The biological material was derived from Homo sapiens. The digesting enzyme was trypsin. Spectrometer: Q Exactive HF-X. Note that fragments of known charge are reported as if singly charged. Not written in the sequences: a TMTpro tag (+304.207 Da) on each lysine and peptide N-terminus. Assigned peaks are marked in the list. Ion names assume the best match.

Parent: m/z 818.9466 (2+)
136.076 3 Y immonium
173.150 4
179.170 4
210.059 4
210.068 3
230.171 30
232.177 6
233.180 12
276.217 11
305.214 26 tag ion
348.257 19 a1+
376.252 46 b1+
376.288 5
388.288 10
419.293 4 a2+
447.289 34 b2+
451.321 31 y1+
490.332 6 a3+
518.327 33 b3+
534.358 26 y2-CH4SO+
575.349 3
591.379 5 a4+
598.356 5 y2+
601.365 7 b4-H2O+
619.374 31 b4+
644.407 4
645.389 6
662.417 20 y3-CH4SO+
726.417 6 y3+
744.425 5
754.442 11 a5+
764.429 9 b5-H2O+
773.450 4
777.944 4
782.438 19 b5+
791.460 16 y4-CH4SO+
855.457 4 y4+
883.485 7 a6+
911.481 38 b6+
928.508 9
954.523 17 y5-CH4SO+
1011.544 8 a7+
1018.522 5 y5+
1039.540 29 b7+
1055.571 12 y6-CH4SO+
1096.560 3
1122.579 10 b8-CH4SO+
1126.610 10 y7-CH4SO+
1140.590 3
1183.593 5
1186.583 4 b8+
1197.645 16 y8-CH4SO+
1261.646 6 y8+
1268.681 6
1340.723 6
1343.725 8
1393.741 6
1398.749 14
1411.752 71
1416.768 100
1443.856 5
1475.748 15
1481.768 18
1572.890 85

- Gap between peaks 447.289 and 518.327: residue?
  gap=71.038; residue=alanine (A); residue mass=71.037

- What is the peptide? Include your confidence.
  AAATYEQM(+15.99)K [secure, 99%]

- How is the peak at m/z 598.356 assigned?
  You are looking at y2+ at m/z 598.356, which corresponds to the last 2 residues (MK), charge 1+.